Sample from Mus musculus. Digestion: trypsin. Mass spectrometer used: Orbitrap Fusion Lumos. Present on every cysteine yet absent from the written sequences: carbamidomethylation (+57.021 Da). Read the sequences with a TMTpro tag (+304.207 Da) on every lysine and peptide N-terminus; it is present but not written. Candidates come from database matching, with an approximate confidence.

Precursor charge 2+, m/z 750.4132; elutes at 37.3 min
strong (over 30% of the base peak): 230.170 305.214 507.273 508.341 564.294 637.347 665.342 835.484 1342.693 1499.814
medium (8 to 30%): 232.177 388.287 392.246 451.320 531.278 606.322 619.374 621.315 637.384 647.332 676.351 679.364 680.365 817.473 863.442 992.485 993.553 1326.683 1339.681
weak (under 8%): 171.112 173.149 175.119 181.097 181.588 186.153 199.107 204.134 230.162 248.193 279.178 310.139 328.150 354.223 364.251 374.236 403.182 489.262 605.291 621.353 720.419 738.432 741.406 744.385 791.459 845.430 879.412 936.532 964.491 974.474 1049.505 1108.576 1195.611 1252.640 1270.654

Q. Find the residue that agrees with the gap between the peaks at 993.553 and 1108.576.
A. The observed gap, 115.023, agrees with the residue mass of aspartate (D), 115.027.

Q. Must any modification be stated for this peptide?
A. No modifications to list.

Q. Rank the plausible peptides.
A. SDGTPTEGK (prob. 0.99)

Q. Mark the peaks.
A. 451.320: y1, 508.341: y2, 637.384: y3, 738.432: y4, 835.484: y5, 936.532: y6, 993.553: y7, 1108.576: y8, 392.246: b1, 507.273: b2, 564.294: b3, 665.342: b4, 863.442: b6, 992.485: b7, 1049.505: b8, 619.374: y3-H2O, 720.419: y4-H2O, 817.473: y5-H2O, 489.262: b2-H2O, 647.332: b4-H2O, 744.385: b5-H2O, 845.430: b6-H2O, 974.474: b7-H2O, 364.251: a1, 637.347: a4, 964.491: a7, 741.406: p-H2O++, 1499.814: p, 171.112: int(TP-CO), 181.097: int(TP-H2O), 199.107: int(TP), 310.139: int(PTE-H2O), 328.150: int(PTE), 305.214: intact tag

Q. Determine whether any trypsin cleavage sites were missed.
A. None present.